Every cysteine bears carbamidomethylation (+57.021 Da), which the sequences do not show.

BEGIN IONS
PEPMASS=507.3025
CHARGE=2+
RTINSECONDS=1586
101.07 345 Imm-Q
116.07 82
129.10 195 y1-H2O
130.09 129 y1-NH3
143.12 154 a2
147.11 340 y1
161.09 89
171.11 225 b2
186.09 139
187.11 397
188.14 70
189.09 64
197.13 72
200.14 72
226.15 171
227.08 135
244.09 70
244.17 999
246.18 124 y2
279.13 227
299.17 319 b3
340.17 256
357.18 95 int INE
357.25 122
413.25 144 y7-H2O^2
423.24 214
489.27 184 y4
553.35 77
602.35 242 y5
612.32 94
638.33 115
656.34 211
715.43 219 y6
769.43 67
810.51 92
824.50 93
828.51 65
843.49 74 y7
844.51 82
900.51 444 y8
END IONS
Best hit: IGQIINEVK (very strong)
Error: -1.2 ppm
Bond coverage: 7 of 8
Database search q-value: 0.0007

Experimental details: The sample was digested using trypsin. The fragmentation method was HCD, and the measurements were made on Q Exactive HF.